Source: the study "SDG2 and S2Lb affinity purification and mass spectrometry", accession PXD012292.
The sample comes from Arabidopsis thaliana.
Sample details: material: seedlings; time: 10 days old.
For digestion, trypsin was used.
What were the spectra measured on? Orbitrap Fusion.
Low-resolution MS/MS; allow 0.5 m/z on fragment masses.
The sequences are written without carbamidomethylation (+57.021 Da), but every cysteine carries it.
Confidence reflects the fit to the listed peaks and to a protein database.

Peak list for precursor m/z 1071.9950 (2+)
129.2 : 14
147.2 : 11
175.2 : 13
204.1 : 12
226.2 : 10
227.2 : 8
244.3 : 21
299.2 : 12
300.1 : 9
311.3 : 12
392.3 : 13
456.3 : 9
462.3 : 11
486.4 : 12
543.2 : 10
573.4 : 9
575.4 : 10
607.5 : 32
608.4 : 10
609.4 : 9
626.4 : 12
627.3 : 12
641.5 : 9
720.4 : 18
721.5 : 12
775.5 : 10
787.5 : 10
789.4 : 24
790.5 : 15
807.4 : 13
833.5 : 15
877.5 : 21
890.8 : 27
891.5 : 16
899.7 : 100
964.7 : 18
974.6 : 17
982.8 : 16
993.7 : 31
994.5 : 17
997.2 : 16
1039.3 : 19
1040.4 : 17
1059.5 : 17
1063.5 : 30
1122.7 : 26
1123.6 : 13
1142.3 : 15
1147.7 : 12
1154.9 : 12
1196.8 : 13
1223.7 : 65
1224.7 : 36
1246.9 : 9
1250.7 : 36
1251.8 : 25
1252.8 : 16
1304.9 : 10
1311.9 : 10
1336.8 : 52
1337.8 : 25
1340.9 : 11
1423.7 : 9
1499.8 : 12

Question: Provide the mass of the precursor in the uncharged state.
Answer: 2141.975 Da [(m/z − 1.00728) × 2].

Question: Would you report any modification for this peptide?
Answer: No, there is none to report.

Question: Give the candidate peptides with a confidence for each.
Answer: ESEPSNYLTECIINTSSAK
Probability: 0.99

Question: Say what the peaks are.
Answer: 129.2 -> y(1)-H2O | 147.2 -> y(1) | 392.3 -> y(4) | 607.5 -> y(6) | 608.4 -> y(6) M+1 | 626.4 -> b(6)-H2O | 720.4 -> y(7) | 789.4 -> b(7)-H2O | 807.4 -> b(7) | 833.5 -> y(8) | 899.7 -> y(16)++ | 993.7 -> y(9) | 994.5 -> y(9) M+1 | 1122.7 -> y(10) | 1123.6 -> y(10) M+1 | 1223.7 -> y(11) | 1224.7 -> y(11) M+1 | 1336.8 -> y(12) | 1337.8 -> y(12) M+1 | 1423.7 -> b(12) | 1499.8 -> y(13)

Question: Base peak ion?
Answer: It is y(16)++ at m/z 899.7: the last 16 residues (PSNYLTECIINTSSAK), charge 2+.